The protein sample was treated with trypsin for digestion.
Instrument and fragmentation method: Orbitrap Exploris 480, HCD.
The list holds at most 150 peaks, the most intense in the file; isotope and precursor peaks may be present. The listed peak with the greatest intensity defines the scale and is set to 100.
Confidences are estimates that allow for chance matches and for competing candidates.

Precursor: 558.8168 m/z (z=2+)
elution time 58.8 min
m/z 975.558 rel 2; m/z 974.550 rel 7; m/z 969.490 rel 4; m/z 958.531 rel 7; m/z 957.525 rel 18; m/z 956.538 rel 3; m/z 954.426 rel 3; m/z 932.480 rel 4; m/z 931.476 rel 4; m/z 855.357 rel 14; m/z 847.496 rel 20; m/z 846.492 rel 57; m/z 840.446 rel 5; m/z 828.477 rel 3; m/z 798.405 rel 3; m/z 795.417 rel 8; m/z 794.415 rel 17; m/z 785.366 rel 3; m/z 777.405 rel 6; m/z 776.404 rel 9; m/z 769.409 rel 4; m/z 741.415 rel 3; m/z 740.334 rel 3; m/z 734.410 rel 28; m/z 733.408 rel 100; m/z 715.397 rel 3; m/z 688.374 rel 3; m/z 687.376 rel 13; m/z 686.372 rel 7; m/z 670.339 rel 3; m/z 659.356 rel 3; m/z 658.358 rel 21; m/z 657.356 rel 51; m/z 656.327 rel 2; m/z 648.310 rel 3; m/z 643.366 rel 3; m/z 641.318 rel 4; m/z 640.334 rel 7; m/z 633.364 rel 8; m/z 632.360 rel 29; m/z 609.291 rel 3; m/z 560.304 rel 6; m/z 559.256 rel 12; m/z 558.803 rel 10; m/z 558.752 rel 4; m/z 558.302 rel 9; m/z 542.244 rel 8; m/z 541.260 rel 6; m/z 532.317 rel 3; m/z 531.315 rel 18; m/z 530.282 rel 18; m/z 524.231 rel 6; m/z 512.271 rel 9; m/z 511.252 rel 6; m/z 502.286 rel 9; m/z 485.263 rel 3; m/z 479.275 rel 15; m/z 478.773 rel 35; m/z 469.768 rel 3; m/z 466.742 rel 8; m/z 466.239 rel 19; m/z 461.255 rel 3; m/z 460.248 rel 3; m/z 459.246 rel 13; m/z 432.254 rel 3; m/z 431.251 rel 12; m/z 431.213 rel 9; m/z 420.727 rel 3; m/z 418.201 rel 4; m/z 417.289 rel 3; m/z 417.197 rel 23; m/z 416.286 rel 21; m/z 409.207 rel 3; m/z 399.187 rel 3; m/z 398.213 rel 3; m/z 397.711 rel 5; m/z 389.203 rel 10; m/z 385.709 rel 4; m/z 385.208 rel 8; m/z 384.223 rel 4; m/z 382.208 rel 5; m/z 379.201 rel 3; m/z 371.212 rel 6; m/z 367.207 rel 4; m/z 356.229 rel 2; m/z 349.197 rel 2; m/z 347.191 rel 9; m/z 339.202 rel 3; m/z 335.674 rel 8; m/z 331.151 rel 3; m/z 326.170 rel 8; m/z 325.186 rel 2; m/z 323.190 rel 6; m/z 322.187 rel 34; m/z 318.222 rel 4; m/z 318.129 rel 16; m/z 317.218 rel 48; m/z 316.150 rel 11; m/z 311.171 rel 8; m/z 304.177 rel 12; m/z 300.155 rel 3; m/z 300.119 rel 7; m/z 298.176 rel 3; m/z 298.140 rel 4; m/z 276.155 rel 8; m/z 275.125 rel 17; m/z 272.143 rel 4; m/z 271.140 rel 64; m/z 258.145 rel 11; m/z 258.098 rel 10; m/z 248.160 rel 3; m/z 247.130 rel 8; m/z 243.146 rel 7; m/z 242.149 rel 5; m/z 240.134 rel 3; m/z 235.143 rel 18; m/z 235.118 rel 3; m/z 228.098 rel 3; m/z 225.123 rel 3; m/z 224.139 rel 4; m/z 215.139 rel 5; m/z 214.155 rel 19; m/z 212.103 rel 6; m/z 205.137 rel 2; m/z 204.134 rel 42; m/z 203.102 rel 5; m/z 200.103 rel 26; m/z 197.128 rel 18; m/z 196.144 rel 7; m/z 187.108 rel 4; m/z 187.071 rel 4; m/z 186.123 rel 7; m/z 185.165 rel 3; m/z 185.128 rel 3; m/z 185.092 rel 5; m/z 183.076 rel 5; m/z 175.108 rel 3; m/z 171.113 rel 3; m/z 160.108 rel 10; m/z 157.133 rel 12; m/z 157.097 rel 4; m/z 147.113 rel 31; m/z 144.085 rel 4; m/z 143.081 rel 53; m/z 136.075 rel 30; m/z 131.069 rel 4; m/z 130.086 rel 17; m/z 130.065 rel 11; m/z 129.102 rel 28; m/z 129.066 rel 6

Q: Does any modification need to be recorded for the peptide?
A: Modifications to report: none.

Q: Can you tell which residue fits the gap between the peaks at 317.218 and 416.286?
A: Subtraction gives 99.068, which matches the residue mass of valine (V) (99.068).

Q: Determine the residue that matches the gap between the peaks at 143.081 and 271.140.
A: They sit 128.059 apart, and that matches glutamine (Q) (residue mass 128.059).

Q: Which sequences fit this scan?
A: AAQITTDVLGK [almost certain, 99%]

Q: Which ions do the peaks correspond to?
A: 129.102: y1-18; 130.086: y1-17; 143.081: b2; 144.085: b2 isotope; 147.113: y1; 171.113: internal LG; 175.108: internal TT-28; 185.092: internal TT-18; 186.123: y2-18; 187.108: y2-17; 197.128: internal IT-18; 200.103: internal AQ; 203.102: internal TT; 204.134: y2; 205.137: y2 isotope; 214.155: internal QI-28; 215.139: internal IT; 242.149: internal QI; 243.146: a3; 271.140: b3; 272.143: b3 isotope; 298.140: internal TDV-18; 300.119: internal TTD-18; 316.150: internal TDV; 317.218: y3; 318.129: internal TTD; 318.222: y3 isotope; 356.229: a4; 367.207: y7^2; 384.223: b4; 385.208: internal DVLG; 416.286: y4; 417.197: internal TTDV; 417.289: y4 isotope; 418.201: internal TTDV isotope; 431.213: internal ITTD; 478.773: y9-18^2; 479.275: y9-18^2 isotope; 531.315: y5; 532.317: y5 isotope; 632.360: y6; 633.364: y6 isotope; 715.397: y7-18; 733.408: y7; 734.410: y7 isotope; 828.477: y8-18; 846.492: y8; 847.496: y8 isotope; 956.538: y9-18; 957.525: y9-17; 958.531: y9-17 isotope; 974.550: y9; 975.558: y9 isotope

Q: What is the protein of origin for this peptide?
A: Phosphoinositide phospholipase C (AXG93_1293s1010, A0A176WG03), residues 222 to 232; number of other genes with the same peptide: 1.

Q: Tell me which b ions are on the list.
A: b2, b3 and b4.